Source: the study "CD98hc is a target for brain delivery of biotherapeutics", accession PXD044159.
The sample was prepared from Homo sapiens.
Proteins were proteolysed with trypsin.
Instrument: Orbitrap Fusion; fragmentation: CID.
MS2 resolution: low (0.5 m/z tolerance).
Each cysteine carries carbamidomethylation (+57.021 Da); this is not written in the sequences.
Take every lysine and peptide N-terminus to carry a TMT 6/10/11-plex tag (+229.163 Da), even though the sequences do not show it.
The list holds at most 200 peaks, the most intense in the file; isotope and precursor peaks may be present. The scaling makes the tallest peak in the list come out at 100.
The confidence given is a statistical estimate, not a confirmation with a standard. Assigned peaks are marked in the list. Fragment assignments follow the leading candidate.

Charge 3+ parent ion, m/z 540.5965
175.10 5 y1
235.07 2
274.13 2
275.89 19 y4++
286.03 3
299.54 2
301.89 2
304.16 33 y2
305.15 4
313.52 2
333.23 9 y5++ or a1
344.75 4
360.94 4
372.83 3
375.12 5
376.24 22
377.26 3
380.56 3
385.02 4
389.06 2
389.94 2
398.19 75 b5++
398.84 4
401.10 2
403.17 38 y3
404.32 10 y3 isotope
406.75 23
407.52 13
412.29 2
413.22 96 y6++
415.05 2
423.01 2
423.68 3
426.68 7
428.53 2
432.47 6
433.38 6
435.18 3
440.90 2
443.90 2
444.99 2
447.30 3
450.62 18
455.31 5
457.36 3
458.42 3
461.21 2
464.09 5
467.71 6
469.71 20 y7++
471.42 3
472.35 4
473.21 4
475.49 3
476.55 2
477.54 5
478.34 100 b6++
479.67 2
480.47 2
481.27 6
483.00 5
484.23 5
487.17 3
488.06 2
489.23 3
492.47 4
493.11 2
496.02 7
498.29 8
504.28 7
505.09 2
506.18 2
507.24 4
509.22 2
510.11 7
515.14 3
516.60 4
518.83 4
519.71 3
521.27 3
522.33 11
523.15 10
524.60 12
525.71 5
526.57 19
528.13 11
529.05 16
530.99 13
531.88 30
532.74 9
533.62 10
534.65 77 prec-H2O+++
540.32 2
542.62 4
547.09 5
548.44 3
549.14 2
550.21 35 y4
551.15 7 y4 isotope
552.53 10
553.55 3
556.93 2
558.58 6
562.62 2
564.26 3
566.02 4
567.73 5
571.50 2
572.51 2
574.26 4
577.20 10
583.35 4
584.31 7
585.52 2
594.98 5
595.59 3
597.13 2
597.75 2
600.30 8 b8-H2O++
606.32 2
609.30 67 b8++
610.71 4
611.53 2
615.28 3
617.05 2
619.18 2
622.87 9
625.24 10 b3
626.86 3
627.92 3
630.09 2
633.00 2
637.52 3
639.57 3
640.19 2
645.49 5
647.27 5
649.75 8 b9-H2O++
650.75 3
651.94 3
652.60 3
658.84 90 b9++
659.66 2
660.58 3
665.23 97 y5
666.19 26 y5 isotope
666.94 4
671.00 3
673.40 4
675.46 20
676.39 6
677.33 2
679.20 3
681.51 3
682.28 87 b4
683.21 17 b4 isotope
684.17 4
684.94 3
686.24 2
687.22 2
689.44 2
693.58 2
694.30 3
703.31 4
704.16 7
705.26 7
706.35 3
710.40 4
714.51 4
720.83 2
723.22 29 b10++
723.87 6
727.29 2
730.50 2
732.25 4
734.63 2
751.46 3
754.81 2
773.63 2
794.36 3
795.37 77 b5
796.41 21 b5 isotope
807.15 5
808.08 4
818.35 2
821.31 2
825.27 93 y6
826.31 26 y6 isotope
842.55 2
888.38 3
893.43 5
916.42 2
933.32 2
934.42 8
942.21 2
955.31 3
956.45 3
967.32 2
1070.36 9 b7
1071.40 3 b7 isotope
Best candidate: MYTGLCN[Deamidated]FVER, 99%
PTMs: deamidation on N7
Calculated monoisotopic mass: 1618.7686 Da
Error: -0.6 ppm
Stretches of unproven order: M1-T3